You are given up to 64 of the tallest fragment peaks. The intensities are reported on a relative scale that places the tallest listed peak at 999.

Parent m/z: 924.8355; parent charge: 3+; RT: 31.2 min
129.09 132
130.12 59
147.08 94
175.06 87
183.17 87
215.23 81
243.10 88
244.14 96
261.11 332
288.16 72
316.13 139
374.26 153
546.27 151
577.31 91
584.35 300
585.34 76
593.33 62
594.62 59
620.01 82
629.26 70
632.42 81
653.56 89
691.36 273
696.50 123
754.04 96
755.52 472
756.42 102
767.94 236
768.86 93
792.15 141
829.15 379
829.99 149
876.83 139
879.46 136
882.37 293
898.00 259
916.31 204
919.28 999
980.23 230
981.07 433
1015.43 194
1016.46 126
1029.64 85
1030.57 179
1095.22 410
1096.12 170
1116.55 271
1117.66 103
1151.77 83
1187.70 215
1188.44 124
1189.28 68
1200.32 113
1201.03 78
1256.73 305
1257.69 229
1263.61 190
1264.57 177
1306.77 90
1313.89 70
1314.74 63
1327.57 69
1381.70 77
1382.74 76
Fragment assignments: 147.08 = y1+ +K | 261.11 = y2+ +N | 374.26 = y3+ +I | 584.35 = y5+ +PI | 1015.43 = y9+ | 1116.55 = y10+ +T | 1263.61 = y11+ +F | 632.42 = y11++ | 696.50 = y12++ +K | 754.04 = y13++ +D | 767.94 = y21+++ | 243.10 = b2+ +LE | 577.31 = b11++ | 1381.70 = b13+ +ID | 691.36 = b13++ | 755.52 = b14++ +K | 829.15 = b15++ +F | 1095.22 = b20++ | 1200.32 = b22++ +PI | 1256.73 = b23++ +I | 1313.89 = b24++ +N | 129.09 = y1-H2O+ | 882.37 = b8-H2O+ | 244.14 = y4++ or y2-NH3+ | 879.46 = b16++ or y16-H2O++ | 585.34 = y5+ 13C | 1016.46 = y9+ 13C | 1117.66 = y10+ 13C | 1264.57 = y11+ 13C | 1382.74 = b13+ 13C
Putative peptide: LENDGSRKPGVIDKFTSDTKPIINK (confidence 0.99)
Modifications: none
Formula: C121H202N34O40
Calculated monoisotopic mass: 2771.4818 Da
Matched intensity: 51%
Bonds covered: 12 of 24
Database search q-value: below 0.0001
Taxon: Homo sapiens
Observed mass: 2771.485 Da
Residues the ladder does not order: L1-E2, N3-D4, G5-V11, S17-K20, P21-I22

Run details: Sample source (organism): Homo sapiens. Experimental condition: strain: HEK; material: cell lysate; extract: GFP-Trap immunoprecipitation, on-bead trypsin/LysC digest; time: 2 days after transfection. Digestion of the proteins employed trypsin. The peptide ions were fragmented by HCD; the mass spectrometer was Orbitrap Fusion. MS2 resolution: low (0.5 m/z tolerance).